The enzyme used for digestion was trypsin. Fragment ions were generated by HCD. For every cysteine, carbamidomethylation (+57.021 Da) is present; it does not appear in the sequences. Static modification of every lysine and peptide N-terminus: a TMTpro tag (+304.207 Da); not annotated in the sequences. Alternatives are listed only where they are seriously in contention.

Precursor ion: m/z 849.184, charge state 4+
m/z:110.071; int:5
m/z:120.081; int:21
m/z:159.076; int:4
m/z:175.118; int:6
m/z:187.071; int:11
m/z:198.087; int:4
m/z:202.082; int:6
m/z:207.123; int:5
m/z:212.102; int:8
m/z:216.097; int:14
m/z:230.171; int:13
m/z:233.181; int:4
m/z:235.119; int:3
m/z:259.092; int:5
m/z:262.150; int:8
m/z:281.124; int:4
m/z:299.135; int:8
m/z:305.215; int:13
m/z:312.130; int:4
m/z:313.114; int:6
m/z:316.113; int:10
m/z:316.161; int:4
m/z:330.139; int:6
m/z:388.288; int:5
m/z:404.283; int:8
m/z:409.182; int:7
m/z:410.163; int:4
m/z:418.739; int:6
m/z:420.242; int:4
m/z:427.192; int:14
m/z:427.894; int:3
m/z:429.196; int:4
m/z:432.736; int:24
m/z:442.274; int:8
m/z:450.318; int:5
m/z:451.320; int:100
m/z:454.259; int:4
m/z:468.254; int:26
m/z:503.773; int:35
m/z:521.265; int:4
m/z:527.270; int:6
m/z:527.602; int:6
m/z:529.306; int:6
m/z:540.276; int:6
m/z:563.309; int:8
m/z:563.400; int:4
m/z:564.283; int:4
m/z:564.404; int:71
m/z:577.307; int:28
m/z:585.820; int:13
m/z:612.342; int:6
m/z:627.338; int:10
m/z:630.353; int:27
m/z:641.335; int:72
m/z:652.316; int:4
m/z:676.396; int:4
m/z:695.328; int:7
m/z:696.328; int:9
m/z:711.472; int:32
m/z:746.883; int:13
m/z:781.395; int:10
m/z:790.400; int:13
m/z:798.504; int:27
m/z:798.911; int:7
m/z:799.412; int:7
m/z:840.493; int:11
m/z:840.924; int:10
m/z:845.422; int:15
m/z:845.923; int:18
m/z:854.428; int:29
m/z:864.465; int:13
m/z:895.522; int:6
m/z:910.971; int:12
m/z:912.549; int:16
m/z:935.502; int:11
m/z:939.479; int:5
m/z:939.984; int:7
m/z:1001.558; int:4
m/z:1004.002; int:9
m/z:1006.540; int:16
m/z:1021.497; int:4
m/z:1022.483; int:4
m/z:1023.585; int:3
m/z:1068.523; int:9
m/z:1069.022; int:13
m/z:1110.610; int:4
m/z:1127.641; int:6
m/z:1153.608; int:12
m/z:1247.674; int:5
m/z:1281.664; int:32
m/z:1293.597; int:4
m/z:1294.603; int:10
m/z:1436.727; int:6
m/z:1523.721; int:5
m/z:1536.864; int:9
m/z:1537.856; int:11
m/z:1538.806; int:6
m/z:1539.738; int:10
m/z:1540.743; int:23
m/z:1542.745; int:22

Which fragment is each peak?
451.320 -> y1+; 564.404 -> y2+; 711.472 -> y3+; 798.504 -> y4+; 912.549 -> y5+; 1127.641 -> y7+; 442.274 -> b1+; 529.306 -> b2+; 630.353 -> b3+; 864.465 -> b5+; 432.736 -> b5++; 935.502 -> b6+; 468.254 -> b6++; 1006.540 -> b7+; 503.773 -> b7++; 1153.608 -> b8+; 577.307 -> b8++; 1281.664 -> b9+; 641.335 -> b9++; 427.894 -> b9+++; 746.883 -> b11++; 790.400 -> b12++; 527.270 -> b12+++; 854.428 -> b13++; 910.971 -> b14++; 939.479 -> b15++; 1004.002 -> b16++; 1068.523 -> b17++; 895.522 -> y5-NH3+; 1023.585 -> y6-NH3+; 1110.610 -> y7-NH3+; 612.342 -> b3-H2O+; 781.395 -> b12-H2O++; 845.422 -> b13-H2O++; 845.923 -> b13-NH3++; 159.076 -> internal GE-CO; 187.071 -> internal GE; 198.087 -> internal SQ-H2O; 202.082 -> internal NS; 207.123 -> internal PH-CO; 212.102 -> internal PN; 216.097 -> internal SQ; 235.119 -> internal PH; 259.092 -> internal EE; 281.124 -> internal PNS-H2O; 299.135 -> internal PNS; 312.130 -> internal NSQ-H2O; 316.113 -> internal GEE; 330.139 -> internal NSQ; 427.192 -> internal QPNS; 429.196 -> internal IGEE; 540.276 -> internal PNSQI; 652.316 -> internal PHAAFQ; 110.071 -> imm H; 120.081 -> imm F; 305.215 -> intact tag; 527.602 -> b12+++ M+1; 939.984 -> b15++ M+1; 1069.022 -> b17++ M+1

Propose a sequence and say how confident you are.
{"HSTPHAAFQPNSQIGEEMSQNSFIK": "99%"}

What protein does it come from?
Apoptotic chromatin condensation inducer in the nucleus (ACIN1, Q9UKV3), residues 114 to 138.

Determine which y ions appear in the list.
y1, y2, y3, y4, y5 and y7.

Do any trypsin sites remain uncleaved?
None were missed.